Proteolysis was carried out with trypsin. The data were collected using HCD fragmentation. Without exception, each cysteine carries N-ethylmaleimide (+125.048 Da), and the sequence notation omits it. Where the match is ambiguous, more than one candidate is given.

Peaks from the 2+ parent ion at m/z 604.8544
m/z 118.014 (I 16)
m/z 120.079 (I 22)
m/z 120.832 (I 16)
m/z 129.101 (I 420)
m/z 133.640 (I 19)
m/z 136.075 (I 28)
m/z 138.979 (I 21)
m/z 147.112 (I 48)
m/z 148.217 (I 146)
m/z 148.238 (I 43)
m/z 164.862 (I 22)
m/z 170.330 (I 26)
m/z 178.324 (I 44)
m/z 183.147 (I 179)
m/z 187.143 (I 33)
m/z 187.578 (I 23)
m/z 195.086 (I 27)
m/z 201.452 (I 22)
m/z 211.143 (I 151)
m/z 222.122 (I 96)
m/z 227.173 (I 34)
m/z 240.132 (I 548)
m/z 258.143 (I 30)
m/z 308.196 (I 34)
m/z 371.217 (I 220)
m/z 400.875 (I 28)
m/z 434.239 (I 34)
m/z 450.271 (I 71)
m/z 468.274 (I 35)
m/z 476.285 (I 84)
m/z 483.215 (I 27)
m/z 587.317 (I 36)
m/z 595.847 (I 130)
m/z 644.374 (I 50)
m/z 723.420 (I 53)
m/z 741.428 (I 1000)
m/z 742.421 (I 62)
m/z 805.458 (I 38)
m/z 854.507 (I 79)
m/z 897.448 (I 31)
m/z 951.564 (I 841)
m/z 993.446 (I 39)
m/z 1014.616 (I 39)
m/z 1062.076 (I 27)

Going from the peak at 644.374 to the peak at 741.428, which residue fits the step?
With a residue mass of 97.053, proline (P) matches the gap of 97.054.

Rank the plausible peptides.
EKPLPPITWK
Confidence in the match: 0.99
Other candidates: -

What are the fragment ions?
741.428	y6+
951.564	y8+
240.132	b2-H2O+
129.101	y1-H2O+
371.217	y6++
183.147	PL-CO internal
211.143	PL internal
595.847	prec-H2O++
476.285	y8++
854.507	y7+
450.271	b4-H2O+
723.420	y6-H2O+
644.374	y5+
147.112	y1+
468.274	b4+
434.239	y3+
308.196	PLP internal
258.143	b2+

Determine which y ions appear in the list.
y1, y3, y5, y6, y7 and y8.